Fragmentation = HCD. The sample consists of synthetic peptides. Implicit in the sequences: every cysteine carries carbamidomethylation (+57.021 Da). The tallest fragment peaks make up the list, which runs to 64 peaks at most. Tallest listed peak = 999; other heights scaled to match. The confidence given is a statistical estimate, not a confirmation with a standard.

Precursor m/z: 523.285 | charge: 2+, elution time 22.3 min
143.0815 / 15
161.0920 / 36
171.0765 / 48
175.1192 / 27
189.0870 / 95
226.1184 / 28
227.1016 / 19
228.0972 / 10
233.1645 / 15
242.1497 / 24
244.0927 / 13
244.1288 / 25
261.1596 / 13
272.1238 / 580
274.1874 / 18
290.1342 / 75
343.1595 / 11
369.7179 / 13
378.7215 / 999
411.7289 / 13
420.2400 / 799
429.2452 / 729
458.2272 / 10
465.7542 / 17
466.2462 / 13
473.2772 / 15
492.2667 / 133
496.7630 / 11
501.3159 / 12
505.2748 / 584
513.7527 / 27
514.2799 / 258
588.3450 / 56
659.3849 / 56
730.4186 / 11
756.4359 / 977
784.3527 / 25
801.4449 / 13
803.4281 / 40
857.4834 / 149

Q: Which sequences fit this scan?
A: STTPASNIVR (prob. 0.99)

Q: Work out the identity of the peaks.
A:
378.7215 → y7(2+)
756.4359 → y7
420.2400 → y8-H2O(2+)
429.2452 → y8(2+)
272.1238 → b3-H2O
514.2799 → p-H2O(2+)
857.4834 → y8
189.0870 → b2
290.1342 → b3
588.3450 → y5
659.3849 → y6
171.0765 → b2-H2O
161.0920 → a2
175.1192 → y1
274.1874 → y2
369.7179 → y7-H2O(2+)
501.3159 → y4
458.2272 → b5